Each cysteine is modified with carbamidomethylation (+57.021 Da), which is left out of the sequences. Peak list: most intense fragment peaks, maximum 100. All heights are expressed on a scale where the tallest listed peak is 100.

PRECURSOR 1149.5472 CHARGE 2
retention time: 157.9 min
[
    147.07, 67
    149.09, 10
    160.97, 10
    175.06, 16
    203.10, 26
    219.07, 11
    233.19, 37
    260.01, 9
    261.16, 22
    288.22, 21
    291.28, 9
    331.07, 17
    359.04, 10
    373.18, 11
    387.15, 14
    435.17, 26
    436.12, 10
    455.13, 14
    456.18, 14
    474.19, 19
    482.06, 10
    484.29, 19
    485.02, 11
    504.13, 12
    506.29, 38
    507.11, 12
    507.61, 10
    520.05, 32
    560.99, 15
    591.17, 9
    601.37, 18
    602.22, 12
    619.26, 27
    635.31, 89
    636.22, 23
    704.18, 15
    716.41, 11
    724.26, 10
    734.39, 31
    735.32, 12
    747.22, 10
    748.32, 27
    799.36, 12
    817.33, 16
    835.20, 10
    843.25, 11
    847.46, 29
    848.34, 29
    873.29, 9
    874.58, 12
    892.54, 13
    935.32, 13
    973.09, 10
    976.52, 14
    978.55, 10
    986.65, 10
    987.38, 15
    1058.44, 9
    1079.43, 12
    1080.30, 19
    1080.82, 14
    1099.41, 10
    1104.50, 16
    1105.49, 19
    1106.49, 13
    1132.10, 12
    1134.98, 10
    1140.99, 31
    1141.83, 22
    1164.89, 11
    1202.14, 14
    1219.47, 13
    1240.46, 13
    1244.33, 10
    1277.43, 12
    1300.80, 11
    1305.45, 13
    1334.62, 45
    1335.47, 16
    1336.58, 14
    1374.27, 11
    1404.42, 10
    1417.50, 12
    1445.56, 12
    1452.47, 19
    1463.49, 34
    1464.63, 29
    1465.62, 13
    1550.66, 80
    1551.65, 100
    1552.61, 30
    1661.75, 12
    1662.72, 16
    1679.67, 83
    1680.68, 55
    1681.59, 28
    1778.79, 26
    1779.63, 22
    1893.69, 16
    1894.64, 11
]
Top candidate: FLGSDVESEDDQELVEAFLR (confidence 99%)
Modifications: none
Chemical formula: C100H152N24O38
Theoretical neutral mass: 2297.0699 Da
Matched intensity: 52%
Backbone bonds with an ion: 17 of 19
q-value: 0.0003
Species: Mus musculus
Precursor neutral mass: 2297.080 Da
Order not shown by the fragments: F1-L2, G3-S4
Assigned peaks: 175.06 = y1, 233.19 = a2, 261.16 = b2, 288.22 = y2, 387.15 = b4-H2O, 435.17 = y3, 436.12 = y3 M+1, 506.29 = y4, 507.11 = y4 M+1, 520.05 = b5, 591.17 = a6, 601.37 = y10-H2O(2+) or b6-H2O, 619.26 = b6, 635.31 = y5, 636.22 = y5 M+1, 716.41 = y6-H2O, 734.39 = y6, 735.32 = y6 M+1, 748.32 = b7, 817.33 = b8-H2O, 835.20 = b8, 847.46 = y7, 976.52 = y8, 1079.43 = b10, 1104.50 = y9, 1219.47 = y10, 1305.45 = b12-NH3, 1334.62 = y11, 1335.47 = y11 M+1, 1463.49 = y12, 1464.63 = y12 M+1, 1550.66 = y13, 1661.75 = y14-H2O, 1662.72 = y14-NH3, 1679.67 = y14, 1680.68 = y14 M+1, 1778.79 = y15, 1779.63 = y15 M+1, 1893.69 = y16, 1894.64 = y16 M+1

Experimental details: Species of origin: Mus musculus. Proteolytic enzyme: trypsin. Setup: Orbitrap Fusion Lumos, HCD. MS2 resolution: low (0.5 m/z tolerance).